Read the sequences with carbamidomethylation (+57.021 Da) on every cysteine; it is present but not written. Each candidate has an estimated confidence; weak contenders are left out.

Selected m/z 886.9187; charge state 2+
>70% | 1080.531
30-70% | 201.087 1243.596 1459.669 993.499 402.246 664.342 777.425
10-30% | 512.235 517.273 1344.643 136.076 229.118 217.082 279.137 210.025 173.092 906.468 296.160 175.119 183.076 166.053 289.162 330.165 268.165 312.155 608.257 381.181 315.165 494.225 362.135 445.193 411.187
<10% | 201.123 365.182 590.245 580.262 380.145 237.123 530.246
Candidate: EAIDTYSSELFDLNR
Reliability: firm
Other candidates: -
Modified residues: none; Formula: C77H117N19O29; Calculated monoisotopic mass: 1771.8265 Da; Intensity explained: 81%; Cleavages seen: 13 of 14; Protein match: Peptidase M20 dimerisation domain-containing protein (PLOB_00049729, A0ABN8Q2E7); Protein positions: 15-29; Measured neutral mass: 1771.823 Da; Residues whose order the peaks leave open: E1-A2
Matched peaks:
175.12	y1
289.16	y2
402.25	y3
517.27	y4
664.34	y5
777.43	y6
906.47	y7
993.50	y8
1080.53	y9
1243.60	y10
1344.64	y11
1459.67	y12
201.09	b2
530.25	b5
183.08	b2-H2O
296.16	b3-H2O
411.19	b4-H2O
512.24	b5-H2O
173.09	a2
201.12	int ID-CO
217.08	int DT
229.12	int ID
312.16	int IDT-H2O
330.17	int IDT
362.14	int DTY-H2O
380.15	int DTY
136.08	Y immonium

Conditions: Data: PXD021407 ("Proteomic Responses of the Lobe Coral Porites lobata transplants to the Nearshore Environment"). The analysed material came from Porites lobata. Conditions of this sample: material: coral fragment; extract: host S9 post-mitochondrial protein fraction, tryptic digest. The protease here was trypsin. Fragmentation was carried out by HCD, with Q Exactive as the instrument.